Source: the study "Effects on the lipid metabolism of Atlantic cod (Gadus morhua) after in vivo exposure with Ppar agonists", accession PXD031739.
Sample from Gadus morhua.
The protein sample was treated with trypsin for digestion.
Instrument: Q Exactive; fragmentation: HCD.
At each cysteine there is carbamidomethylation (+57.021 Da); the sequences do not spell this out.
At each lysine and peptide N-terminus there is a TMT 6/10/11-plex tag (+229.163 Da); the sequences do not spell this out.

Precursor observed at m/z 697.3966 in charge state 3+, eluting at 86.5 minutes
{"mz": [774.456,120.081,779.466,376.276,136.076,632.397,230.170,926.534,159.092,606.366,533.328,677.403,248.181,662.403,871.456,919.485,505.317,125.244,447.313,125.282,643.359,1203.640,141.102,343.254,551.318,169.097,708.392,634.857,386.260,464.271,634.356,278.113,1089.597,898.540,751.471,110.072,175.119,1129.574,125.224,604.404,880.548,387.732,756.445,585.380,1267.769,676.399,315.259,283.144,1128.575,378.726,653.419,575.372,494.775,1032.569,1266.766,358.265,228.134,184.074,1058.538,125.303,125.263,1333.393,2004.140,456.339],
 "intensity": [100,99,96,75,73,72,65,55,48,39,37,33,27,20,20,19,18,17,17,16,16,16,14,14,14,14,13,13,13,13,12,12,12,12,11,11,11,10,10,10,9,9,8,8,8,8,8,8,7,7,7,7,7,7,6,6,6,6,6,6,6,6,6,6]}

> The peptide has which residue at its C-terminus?
Residue: lysine (K).

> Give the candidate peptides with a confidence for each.
#1 GVFVFFYNLPATEK (very strong)

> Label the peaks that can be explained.
376.276 = y1, 505.317 = y2, 606.366 = y3, 677.403 = y4, 774.456 = y5, 387.732 = y5++, 386.260 = b2, 533.328 = b3, 632.397 = b4, 779.466 = b5, 926.534 = b6, 1089.597 = b7, 1203.640 = b8, 756.445 = y5-H2O, 378.726 = y5-H2O++, 358.265 = a2, 604.404 = a4, 751.471 = a5, 898.540 = a6, 141.102 = internal-PA-CO, 169.097 = internal-PA, 228.134 = internal-NL, 278.113 = internal-YN, 120.081 = Imm-F, 136.076 = Imm-Y, 230.170 = whole tag

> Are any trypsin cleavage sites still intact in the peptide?
None were missed.

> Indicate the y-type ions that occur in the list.
y1, y2, y3, y4 and y5.